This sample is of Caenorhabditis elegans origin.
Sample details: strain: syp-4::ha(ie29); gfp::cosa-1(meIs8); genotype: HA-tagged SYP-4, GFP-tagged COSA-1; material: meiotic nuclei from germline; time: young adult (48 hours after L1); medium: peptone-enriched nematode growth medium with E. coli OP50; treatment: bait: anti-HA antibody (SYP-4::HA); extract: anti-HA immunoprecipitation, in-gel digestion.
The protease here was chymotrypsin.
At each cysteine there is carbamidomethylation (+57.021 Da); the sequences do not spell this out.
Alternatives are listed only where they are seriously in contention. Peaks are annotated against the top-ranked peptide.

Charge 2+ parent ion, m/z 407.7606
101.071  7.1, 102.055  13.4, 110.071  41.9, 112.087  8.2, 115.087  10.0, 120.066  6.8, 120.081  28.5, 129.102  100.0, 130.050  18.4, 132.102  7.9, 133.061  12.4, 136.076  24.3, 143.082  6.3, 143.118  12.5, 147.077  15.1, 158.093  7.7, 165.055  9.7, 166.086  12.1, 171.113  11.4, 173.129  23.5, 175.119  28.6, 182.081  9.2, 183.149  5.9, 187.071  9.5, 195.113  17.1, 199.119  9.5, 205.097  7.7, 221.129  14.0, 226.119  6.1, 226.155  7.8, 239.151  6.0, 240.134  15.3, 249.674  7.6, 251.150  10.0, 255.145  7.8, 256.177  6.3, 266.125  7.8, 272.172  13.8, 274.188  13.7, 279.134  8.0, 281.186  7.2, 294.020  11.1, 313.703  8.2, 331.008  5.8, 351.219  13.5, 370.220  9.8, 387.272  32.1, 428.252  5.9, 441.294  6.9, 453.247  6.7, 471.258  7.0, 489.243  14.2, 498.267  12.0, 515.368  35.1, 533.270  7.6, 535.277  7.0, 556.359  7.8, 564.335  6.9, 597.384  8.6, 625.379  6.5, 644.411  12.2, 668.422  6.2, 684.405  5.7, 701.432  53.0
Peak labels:
mz,ion
175.12,y1 +R
274.19,y2 +V
387.27,y3 +I
515.37,y4 +K
644.41,y5 +E
701.43,y6 +G
351.22,y6^2
171.11,b2 +LG
428.25,b4 +EK
158.09,y1-17
256.18,y2-18
249.67,y4-17^2
313.70,y5-18^2
684.41,y6-17
143.12,a2
102.06,immonium E
112.09,immonium R-17
Sequence: LGEKIVR [very strong, 99%]
Modifications: none; Chemical formula: C36H67N11O10; Calculated monoisotopic mass: 813.5072 Da; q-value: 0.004; Protein match: Large ribosomal subunit protein uL6 (rpl-9, Q95Y90); Taxon: Caenorhabditis elegans; Observed mass: 813.507 Da